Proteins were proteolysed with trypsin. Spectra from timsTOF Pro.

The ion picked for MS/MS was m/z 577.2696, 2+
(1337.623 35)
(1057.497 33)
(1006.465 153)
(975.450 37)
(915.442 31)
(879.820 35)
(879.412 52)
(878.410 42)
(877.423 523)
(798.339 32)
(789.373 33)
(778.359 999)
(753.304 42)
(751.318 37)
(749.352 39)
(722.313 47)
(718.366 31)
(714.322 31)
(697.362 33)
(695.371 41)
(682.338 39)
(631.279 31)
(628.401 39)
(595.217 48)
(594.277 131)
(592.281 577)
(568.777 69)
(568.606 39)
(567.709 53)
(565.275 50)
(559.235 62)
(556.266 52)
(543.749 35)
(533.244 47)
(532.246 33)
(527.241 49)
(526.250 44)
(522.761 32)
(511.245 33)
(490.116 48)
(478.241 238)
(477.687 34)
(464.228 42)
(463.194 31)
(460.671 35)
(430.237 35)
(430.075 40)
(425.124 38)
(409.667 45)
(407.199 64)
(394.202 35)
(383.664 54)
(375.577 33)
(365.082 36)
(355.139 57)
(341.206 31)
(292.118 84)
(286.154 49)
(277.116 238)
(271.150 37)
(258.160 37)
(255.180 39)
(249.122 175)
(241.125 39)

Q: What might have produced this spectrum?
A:
1. FEVWNAMTR (confidence 0.99)

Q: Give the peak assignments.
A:
* 249.122 = a2
* 277.116 = b2
* 286.154 = int(VW)
* 407.199 = y3
* 478.241 = y4
* 592.281 = y5
* 778.359 = y6
* 877.423 = y7
* 1006.465 = y8

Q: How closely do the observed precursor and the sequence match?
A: The deviation from the calculated m/z of 577.2766 is -12.1 ppm.

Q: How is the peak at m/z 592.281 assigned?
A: Identity of m/z 592.281: y5 - the last 5 residues (NAMTR), charge 1+.

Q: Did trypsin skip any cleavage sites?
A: Zero.

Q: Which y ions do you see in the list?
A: y3, y4, y5, y6, y7 and y8.